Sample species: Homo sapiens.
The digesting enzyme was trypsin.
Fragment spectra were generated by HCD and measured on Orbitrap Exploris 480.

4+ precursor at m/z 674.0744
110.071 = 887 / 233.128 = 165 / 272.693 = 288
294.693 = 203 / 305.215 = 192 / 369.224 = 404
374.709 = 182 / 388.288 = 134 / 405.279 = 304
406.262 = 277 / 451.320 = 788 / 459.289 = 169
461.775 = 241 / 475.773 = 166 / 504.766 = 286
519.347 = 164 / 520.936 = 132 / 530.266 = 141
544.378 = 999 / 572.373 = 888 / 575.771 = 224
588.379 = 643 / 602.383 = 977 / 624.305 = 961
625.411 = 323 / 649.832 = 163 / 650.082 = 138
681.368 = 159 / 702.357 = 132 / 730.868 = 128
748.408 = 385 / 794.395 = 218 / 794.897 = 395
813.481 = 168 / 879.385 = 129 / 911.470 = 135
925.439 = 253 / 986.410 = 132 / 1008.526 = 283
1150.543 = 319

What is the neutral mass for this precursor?
2692.268 Da, from (m/z − 1.00728) × 4.

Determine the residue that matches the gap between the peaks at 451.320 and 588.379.
The step is 137.059; histidine (H) has residue mass 137.059 and matches it.

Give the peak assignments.
y1 +K[TMTpro] = 451.320 | y2 +H = 588.379 | y2²⁺ = 294.693 | y3 +C[Carbamidomethyl] = 748.408 | y3²⁺ = 374.709 | y5 +PY = 1008.526 | y5²⁺ = 504.766 | b1 +[TMTpro]-T = 406.262 | b2 +L = 519.347 | b3-H3PO4 = 602.383 | b6-H3PO4 = 813.481 | b7-H3PO4²⁺ = 475.773 | b13-H3PO4²⁺ = 794.395 | Imm-H = 110.071 | whole tag = 305.215 | b13-H3PO4²⁺+i = 794.897

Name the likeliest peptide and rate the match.
[TMTpro]-TLT[Phospho]PGGHAEHDGQPYC[Carbamidomethyl]HK[TMTpro]
Estimated probability: 99%

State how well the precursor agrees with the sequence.
With a calculated m/z of 674.0751, the error comes to -1.1 ppm.

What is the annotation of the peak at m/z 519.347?
The peak at m/z 519.347 belongs to b2, i.e. the first 2 residues (TL), charge 1+.